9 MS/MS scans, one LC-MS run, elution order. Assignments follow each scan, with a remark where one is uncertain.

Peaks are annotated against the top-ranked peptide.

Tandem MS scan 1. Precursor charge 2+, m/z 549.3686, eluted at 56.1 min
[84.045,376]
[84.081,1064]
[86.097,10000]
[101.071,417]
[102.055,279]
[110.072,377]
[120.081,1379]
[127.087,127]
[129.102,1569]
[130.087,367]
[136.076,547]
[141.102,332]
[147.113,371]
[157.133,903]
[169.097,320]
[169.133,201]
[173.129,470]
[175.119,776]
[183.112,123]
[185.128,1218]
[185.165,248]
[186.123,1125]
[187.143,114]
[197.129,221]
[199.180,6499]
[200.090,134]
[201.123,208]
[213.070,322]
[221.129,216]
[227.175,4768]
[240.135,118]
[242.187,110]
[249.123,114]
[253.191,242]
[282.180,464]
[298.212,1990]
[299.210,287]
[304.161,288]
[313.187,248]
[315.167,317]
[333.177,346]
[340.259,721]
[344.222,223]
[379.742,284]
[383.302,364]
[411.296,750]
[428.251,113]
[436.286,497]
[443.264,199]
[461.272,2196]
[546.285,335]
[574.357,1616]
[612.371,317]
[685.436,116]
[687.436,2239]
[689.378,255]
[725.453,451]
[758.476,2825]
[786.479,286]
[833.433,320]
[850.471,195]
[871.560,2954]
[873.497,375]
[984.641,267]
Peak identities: y1 +K at 147.113, y2 +E(+57.02) at 333.177, y3 +K at 461.272, y4 +I at 574.357, y5 +L at 687.436, y5²⁺ at 344.222, y6 +A at 758.476, y6²⁺ at 379.742, y7 +L at 871.560, y7²⁺ at 436.286, y8 +L at 984.641, b2 +LL at 227.175, b3 +L at 340.259, b4 +A at 411.296, y1-H2O at 129.102, y1-NH3 at 130.087, y2-H2O at 315.167, y3-H2O at 443.264, a2 at 199.180, a4 at 383.302, int(LA-CO) at 157.133, int(LA) at 185.128, int(IK) at 242.187, int(LLA) at 298.212, int(IKE(+57.02)) at 428.251, imm K-NH3 at 84.081, imm L/I at 86.097
Top candidate: LLLALIKE(+57.02)K
Confidence: 75%
Also possible: something else (25%)

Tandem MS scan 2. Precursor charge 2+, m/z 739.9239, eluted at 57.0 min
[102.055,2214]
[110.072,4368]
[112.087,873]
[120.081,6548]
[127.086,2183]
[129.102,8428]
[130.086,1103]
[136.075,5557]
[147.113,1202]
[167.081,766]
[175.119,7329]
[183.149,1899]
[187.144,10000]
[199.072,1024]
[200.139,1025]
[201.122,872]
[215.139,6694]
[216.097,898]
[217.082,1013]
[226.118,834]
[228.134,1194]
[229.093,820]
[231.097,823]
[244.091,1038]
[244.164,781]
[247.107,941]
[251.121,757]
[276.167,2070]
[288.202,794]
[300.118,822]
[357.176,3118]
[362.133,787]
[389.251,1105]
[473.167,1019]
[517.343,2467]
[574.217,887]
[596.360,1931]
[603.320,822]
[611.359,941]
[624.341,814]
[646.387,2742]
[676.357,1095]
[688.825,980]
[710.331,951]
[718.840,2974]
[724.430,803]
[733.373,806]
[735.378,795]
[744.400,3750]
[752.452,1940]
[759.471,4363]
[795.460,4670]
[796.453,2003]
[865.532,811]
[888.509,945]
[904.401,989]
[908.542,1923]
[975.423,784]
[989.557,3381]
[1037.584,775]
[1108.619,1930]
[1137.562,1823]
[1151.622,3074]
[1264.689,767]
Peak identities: y1 +R at 175.119, y2 +I at 288.202, y4 +HK(+43.01) at 596.360, y5 +Q at 724.430, y6 +A at 795.460, y7 +I at 908.542, y8 +E at 1037.584, y9 +N at 1151.622, b2 +TI at 215.139, y10-NH3²⁺ at 624.341, a2 at 187.144, int(LNE) at 357.176, imm E at 102.055, imm H at 110.072, imm R-NH3 at 112.087
Top candidate: TILNEIAQHK(+43.01)IR
Confidence: 85%
Also possible: something else (15%)
Modifications: carbamylation on K10
Formula: C64H111N21O19
Monoisotopic mass: 1477.8365 Da
Intensity explained: 37%
Residues whose order the peaks leave open: T1-I2, H9-K10

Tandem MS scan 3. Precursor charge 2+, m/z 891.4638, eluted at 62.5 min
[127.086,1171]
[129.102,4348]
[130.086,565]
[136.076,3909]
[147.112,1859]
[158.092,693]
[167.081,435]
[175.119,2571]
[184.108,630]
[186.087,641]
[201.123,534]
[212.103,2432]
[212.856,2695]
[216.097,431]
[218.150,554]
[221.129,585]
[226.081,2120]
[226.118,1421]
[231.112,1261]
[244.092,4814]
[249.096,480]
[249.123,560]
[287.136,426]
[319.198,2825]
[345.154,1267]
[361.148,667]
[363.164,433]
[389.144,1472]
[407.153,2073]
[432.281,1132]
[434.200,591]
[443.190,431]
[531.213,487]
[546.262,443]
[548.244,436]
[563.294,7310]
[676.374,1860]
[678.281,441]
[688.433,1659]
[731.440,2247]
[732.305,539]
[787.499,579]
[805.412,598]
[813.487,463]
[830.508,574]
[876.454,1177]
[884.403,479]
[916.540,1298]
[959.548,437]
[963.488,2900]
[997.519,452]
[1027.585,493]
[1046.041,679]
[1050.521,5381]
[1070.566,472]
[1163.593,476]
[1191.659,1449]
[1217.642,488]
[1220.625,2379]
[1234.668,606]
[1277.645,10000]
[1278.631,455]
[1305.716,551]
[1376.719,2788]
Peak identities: y1 +K at 147.112, y2 +A at 218.150, y3 +T at 319.198, y4 +I at 432.281, y7 +GAK(+43.01) at 731.440, y8 +V at 830.508, y9 +E at 959.548, y11 +FQ at 1234.668, b2 +FT at 249.123, b3 +N at 363.164, b4 +A at 434.200, b5 +N at 548.244, y1-H2O at 129.102, y1-NH3 at 130.086, y2-NH3 at 201.123, y8-NH3 at 813.487, y11-NH3 at 1217.642, b2-H2O at 231.112, b3-H2O at 345.154, b5-NH3 at 531.213, b6-NH3 at 678.281, a2 at 221.129
Top candidate: FTNANFQEVGAK(+43.01)ITAK
Confidence: 75%
Also possible: something else (25%)

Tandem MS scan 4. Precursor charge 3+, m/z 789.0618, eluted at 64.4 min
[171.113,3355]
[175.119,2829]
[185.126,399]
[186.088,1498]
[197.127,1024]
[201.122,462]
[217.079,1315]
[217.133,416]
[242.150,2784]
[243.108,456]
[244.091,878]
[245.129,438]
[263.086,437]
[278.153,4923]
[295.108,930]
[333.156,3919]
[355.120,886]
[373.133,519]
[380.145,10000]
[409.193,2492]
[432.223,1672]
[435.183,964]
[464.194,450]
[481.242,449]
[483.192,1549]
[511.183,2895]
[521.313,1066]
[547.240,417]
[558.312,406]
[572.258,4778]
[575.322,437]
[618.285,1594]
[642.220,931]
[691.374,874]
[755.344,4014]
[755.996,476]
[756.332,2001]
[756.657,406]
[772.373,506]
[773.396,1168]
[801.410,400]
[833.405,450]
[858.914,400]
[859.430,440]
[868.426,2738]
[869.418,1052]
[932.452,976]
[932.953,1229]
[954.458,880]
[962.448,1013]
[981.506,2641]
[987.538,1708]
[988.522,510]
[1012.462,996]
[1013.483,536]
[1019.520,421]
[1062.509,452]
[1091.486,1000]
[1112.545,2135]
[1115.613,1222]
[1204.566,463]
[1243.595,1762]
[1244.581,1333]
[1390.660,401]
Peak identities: y1 +R at 175.119, y4 +AFK at 521.313, y6 +HD at 773.396, y8 +TL at 987.538, y9 +K at 1115.613, y9²⁺ at 558.312, y13²⁺ at 801.410, y14²⁺ +D at 858.914, y15²⁺ +F at 932.452, y16²⁺ +C(+57.02) at 1012.462, b2 +GL at 171.113, b3 +A at 242.150, y3-NH3²⁺ at 217.133, y15²⁺ isotope at 932.953
Top candidate: GLAVC(+57.02)FDEEEVKTLHDAFKR picked at isotope +1
Confidence: 99%
Modifications: carbamidomethylation on C5
Formula: C104H162N28O33S
Monoisotopic mass: 2363.1580 Da
Intensity explained: 21%
Residues whose order the peaks leave open: G1-L2, E8-V11, T13-L14, H15-D16, A17-K19

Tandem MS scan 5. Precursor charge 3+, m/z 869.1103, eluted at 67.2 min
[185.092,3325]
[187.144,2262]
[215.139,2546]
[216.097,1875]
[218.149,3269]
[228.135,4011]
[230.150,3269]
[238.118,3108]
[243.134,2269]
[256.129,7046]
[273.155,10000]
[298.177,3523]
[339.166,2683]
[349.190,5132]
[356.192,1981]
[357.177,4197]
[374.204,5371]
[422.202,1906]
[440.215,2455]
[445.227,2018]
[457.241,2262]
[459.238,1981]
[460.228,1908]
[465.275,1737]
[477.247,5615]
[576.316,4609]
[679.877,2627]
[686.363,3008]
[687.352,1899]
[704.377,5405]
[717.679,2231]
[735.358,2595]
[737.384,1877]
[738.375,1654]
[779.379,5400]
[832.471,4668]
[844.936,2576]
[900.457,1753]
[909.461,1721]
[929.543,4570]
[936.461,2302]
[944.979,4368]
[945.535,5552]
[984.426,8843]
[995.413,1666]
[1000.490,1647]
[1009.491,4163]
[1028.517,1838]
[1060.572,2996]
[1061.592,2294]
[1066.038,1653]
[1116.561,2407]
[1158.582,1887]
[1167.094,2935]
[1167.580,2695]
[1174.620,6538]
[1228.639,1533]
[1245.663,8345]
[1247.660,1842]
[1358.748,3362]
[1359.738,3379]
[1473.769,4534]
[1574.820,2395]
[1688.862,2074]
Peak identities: y2 +AK at 218.149, y3 +M at 349.190, y4 +Q at 477.247, y5 +V at 576.316, y6 +Q at 704.377, y7 +K at 832.471, y9 +DL at 1060.572, y10 +N at 1174.620, y11 +A at 1245.663, y12 +L at 1358.748, y12²⁺ at 679.877, y13 +D at 1473.769, y13²⁺ at 737.384, y14 +T at 1574.820, y15 +N at 1688.862, y15²⁺ at 844.936, y16²⁺ +E at 909.461, y17²⁺ +A at 944.979, y18²⁺ +E at 1009.491, y19²⁺ +L at 1066.038, y20²⁺ +T at 1116.561, y21²⁺ +T at 1167.094, b2 +TK(+43.01) at 273.155, b3 +T at 374.204, b8²⁺ at 459.238, y4-NH3 at 460.228, y6-NH3 at 687.352, y11-NH3 at 1228.639, y16-H2O²⁺ at 900.457, y17-NH3²⁺ at 936.461, y18-H2O²⁺ at 1000.490, y21-NH3²⁺ at 1158.582, b2-NH3 at 256.129, b3-H2O at 356.192, b3-NH3 at 357.177, b4-H2O at 457.241, int(TL-CO) at 187.144, int(TL) at 215.139, int(NT) at 216.097, int(QV) at 228.135, int(LE) at 243.134, int(TTLE) at 445.227
Top candidate: TK(+43.01)TTLEAENTDLANDLKQVQMAK
Confidence: 90%
Modifications: carbamylation on K2
Formula: C108H185N31O41S
Monoisotopic mass: 2604.3065 Da
Intensity explained: 67%
Residues whose order the peaks leave open: T1-K2, D15-L16, A22-K23

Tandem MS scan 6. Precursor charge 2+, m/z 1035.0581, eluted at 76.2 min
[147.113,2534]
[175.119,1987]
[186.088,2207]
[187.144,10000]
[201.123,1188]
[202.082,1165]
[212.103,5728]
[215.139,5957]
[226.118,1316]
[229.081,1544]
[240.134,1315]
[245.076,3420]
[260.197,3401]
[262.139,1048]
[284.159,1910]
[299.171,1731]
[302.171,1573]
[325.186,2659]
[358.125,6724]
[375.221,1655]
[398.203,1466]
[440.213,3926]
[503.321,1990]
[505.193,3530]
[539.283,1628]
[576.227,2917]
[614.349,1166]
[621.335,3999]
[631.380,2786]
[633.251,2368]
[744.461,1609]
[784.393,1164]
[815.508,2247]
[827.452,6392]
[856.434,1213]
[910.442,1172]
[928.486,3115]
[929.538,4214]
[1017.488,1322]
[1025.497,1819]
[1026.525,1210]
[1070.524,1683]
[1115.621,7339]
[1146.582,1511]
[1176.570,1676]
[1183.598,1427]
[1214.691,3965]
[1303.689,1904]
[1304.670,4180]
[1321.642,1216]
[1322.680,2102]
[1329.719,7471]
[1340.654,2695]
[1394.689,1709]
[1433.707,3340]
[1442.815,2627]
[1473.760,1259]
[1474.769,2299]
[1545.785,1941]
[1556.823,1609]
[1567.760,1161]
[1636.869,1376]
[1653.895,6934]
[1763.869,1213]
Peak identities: y1 +K at 147.113, y2 +L at 260.197, y3 +D at 375.221, y4 +K at 503.321, y5 +Q at 631.380, y6 +I at 744.461, y7 +A at 815.508, y8 +N at 929.538, y9 +W at 1115.621, y10 +V at 1214.691, y11 +D at 1329.719, y12 +I at 1442.815, y13 +N at 1556.823, b2 +TI at 215.139, y5-NH3 at 614.349, a2 at 187.144, parent-NH3²⁺ at 1026.525, int(NAI) at 299.171
Top candidate: TINT(-18.01)TNIDVWNAIQKDLK
Confidence: 45%
Also possible: TINTT(-18.01)NIDVWNAIQKDLK (45%)
The fragments leave the site open.

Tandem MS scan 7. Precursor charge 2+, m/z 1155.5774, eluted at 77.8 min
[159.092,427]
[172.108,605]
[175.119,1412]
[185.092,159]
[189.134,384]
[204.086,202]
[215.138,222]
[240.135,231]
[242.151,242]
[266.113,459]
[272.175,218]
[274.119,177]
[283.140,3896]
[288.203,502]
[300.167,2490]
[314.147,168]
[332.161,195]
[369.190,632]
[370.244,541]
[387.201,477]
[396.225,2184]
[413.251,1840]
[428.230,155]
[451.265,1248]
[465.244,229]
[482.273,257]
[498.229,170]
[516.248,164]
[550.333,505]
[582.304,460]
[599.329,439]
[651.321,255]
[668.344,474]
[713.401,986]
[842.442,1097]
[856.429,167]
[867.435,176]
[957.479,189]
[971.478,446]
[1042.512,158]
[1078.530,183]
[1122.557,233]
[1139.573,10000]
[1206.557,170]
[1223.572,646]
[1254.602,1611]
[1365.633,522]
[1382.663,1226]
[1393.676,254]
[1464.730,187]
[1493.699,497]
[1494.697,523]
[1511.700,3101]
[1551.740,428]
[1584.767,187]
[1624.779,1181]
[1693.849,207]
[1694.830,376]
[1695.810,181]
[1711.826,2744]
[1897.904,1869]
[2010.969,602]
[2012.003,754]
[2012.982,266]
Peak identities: y1 +R at 175.119, y2 +I at 288.203, y3 +Y at 451.265, y4 +V at 550.333, y5 +Y at 713.401, y6 +E at 842.442, y7 +E at 971.478, y8 +A at 1042.512, y9 +P at 1139.573, y10 +D at 1254.602, y11 +Q at 1382.663, y12 +E at 1511.700, y13 +I at 1624.779, y14 +S at 1711.826, y14²⁺ at 856.429, y15 +W at 1897.904, y16 +I at 2010.969, b2 +K(+43.01)Q at 300.167, b3 +I at 413.251, b4 +W at 599.329, y9-NH3 at 1122.557, y11-NH3 at 1365.633, y12-H2O at 1493.699, y12-NH3 at 1494.697, b2-NH3 at 283.140, b3-NH3 at 396.225, b4-NH3 at 582.304, b5-H2O at 668.344, a2 at 272.175, int(QI) at 242.151, int(WS) at 274.119, int(IWS-H2O) at 369.190, int(IWS) at 387.201, int(QIW) at 428.230, int(WSIE) at 516.248, imm W at 159.092
Top candidate: K(+43.01)QIWSIEQDPAEEYVYIR
Confidence: 85%
Also possible: (+43.01)-KQIWSIEQDPAEEYVYIR (5%)
The fragments leave the site open.
Modifications: carbamylation on K1
Formula: C105H156N26O33
Monoisotopic mass: 2309.1328 Da
Intensity explained: 84%
Residues whose order the peaks leave open: K1-Q2

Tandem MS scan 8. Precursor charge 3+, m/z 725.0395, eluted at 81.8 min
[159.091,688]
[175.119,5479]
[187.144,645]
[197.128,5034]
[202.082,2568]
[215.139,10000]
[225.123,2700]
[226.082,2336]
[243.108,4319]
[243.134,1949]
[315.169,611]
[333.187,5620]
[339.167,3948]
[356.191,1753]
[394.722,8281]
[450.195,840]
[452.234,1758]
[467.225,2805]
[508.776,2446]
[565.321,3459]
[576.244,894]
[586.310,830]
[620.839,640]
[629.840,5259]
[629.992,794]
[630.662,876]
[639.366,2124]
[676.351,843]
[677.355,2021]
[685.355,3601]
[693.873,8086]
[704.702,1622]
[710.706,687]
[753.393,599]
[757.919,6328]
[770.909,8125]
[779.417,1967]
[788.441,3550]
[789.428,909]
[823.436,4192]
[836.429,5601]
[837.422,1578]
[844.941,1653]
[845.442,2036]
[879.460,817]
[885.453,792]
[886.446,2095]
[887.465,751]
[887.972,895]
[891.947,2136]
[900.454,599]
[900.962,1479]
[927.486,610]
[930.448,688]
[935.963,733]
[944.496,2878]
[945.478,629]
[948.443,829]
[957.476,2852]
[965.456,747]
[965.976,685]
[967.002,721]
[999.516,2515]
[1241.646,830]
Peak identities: y1 +R at 175.119, y3 +SA at 333.187, y7 at 788.441, y7²⁺ at 394.722, y8²⁺ +D at 452.234, y9²⁺ +L at 508.776, y10²⁺ +I at 565.321, y11²⁺ +E at 629.840, y12²⁺ +Q at 693.873, y13²⁺ +K(+43.01) at 779.417, y14²⁺ +M at 844.941, b2 +EI at 243.134, y5-H2O at 586.310, y8-H2O at 885.453, y9-NH3 at 999.516, y11-NH3 at 1241.646, y11-H2O²⁺ at 620.839, y12-NH3²⁺ at 685.355, y13-NH3²⁺ at 770.909, y14-NH3²⁺ at 836.429, y15-NH3²⁺ at 900.454, y16-NH3²⁺ at 957.476, b2-H2O at 225.123, b3-H2O at 339.167, b4-H2O at 467.225, a2 at 215.139, int(NQ) at 243.108, int(INQ) at 356.191, y14²⁺ isotope at 845.442
Top candidate: EINQMK(+43.01)QEILDAIRDSAR
Confidence: 85%
Also possible: something else (15%)
Modifications: carbamylation on K6
Formula: C89H153N29O32S
Monoisotopic mass: 2172.0957 Da
Intensity explained: 66%
Residues whose order the peaks leave open: E1-I2, N3-Q4, A12-D15, S16-A17

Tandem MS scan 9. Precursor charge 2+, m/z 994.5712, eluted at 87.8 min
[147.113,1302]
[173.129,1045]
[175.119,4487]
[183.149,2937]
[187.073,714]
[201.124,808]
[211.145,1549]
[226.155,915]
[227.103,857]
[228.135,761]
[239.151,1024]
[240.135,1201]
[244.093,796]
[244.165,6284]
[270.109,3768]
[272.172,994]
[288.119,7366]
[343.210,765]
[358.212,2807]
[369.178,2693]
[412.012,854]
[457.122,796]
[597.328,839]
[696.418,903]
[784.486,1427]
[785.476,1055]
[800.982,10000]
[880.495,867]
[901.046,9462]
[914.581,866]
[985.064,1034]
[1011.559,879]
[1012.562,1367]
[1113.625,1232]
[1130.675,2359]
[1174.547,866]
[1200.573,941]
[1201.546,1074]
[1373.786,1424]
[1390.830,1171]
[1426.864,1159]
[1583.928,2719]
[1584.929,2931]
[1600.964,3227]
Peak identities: y1 +R at 175.119, y9 at 1130.675, y11 +FL at 1390.830, y13 +PI at 1600.964, y13²⁺ at 800.982, y15²⁺ +TV at 901.046, b2 +AD at 187.073, b3 +T at 288.119, b6 +VPI at 597.328, y6-NH3 at 784.486, y11-NH3 at 1373.786, y13-NH3 at 1583.928, b3-H2O at 270.109, b4-H2O at 369.178, parent-H2O²⁺ at 985.064, int(TV-CO) at 173.129, int(PI-CO) at 183.149, int(TV) at 201.124, int(PI) at 211.145, int(PIF) at 358.212, y13-NH3 isotope at 1584.929
Top candidate: ADTVPIFLSEIPLLFRR picked at isotope +1
Confidence: 90%
Modifications: none
Formula: C94H151N23O24
Monoisotopic mass: 1986.1302 Da
Intensity explained: 70%
Residues whose order the peaks leave open: A1-D2, P5-I6, F7-L8, S9-R16

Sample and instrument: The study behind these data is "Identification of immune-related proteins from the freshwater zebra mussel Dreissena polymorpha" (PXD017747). The analysed material came from Dreissena polymorpha. Digested with trypsin. Acquisition instrument: Q Exactive HF.